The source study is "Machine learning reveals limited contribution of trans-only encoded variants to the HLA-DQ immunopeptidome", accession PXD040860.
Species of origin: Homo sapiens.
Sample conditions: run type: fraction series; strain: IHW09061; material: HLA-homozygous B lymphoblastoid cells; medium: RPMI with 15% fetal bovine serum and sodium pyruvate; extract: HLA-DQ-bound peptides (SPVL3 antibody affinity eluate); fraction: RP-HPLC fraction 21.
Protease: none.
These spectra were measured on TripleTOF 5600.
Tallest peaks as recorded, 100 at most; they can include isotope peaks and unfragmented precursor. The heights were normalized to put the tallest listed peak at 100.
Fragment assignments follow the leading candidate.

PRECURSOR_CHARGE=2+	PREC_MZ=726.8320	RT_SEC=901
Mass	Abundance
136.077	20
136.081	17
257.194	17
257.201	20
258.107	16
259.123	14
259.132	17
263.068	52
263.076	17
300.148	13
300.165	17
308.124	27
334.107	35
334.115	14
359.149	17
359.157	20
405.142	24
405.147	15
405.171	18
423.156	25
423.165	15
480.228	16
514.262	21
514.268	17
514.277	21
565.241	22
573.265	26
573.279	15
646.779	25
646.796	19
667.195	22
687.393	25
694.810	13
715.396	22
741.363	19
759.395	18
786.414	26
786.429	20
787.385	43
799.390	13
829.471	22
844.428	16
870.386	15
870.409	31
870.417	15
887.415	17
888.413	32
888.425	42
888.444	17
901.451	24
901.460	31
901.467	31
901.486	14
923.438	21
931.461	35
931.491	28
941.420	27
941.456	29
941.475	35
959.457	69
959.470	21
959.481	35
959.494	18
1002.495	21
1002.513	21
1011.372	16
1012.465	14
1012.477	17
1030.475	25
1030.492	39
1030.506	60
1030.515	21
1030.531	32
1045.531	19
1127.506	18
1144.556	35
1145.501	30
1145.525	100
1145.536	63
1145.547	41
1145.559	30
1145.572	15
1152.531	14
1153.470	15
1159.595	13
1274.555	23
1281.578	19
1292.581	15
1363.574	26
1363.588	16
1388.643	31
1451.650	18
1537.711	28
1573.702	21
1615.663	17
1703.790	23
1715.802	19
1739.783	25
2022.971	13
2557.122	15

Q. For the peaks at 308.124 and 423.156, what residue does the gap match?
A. With a residue mass of 115.027, aspartate (D) matches the gap of 115.032.

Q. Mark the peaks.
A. 258.107 int(AAD), 308.124 y3, 334.107 int(ADM[+15.9949]), 359.157 y4-CH4SO, 405.142 y4-H2O, 423.156 y4, 480.228 b8²⁺, 514.262 b4, 565.241 y6, 573.265 b10²⁺, 646.779 b11²⁺, 787.385 b6, 870.409 b7-H2O, 888.425 b7, 931.461 a8, 941.456 b8-H2O, 959.457 b8, 1002.495 a9, 1012.477 b9-H2O, 1030.492 b9, 1127.506 b10-H2O, 1145.525 b10, 1274.555 b11-H2O, 1292.581 b11, 1363.588 b12

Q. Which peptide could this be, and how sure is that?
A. EDLRSWTAADM[+15.9949]AA
Posterior probability: 99%

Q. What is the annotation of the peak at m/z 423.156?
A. The peak at m/z 423.156 is assigned to y4, which represents the last 4 residues (DMAA), charge 1+.

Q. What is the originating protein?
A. HLA class I histocompatibility antigen, A alpha chain (HLA-A, P04439), residues 152 to 164 (other genes whose proteins hold it: 1).

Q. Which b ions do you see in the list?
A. b4, b6, b7, b8, b9, b10, b11 and b12.

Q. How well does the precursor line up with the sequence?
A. m/z calculated: 726.8248. Resulting error: +9.9 ppm.